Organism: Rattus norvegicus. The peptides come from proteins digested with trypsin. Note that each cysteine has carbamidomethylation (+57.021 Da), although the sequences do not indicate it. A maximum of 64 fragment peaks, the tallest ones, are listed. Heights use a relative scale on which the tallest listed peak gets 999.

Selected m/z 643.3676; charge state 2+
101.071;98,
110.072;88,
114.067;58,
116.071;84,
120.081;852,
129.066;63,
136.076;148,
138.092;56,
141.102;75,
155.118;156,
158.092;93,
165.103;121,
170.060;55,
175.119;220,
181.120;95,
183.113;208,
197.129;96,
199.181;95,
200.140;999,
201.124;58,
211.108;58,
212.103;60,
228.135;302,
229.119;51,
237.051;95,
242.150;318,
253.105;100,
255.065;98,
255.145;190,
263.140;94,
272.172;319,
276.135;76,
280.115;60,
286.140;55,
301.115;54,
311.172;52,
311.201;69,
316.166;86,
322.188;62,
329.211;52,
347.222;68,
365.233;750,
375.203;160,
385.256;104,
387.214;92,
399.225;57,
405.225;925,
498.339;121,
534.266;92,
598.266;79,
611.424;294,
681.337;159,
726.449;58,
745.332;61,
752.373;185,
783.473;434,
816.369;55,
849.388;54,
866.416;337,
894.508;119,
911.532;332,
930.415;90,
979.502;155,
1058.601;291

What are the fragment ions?
200.140 is a2 | 120.081 is imm F | 783.473 is y7 | 911.532 is y8 | 272.172 is y2 | 228.135 is b2 | 611.424 is y5 | 1058.601 is y9 | 175.119 is y1 | 255.145 is y2-NH3 | 375.203 is b3 | 498.339 is y4 | 894.508 is y8-NH3 | 385.256 is y3 | 101.071 is imm Q | 158.092 is y1-NH3 | 276.135 is FQ internal | 201.124 is DI-CO internal | 726.449 is y6 | 211.108 is b2-NH3 | 399.225 is GDIL internal | 286.140 is GDI internal | 301.115 is QGD internal | 229.119 is DI internal

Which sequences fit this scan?
NLFQGDILLPR (99%)

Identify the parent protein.
Meprin A subunit alpha (Mep1a, Q64230), residues 54 to 64.

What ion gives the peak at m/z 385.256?
The ion y3 accounts for m/z 385.256: the last 3 residues (LPR), charge 1+.

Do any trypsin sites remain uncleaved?
Count: 0.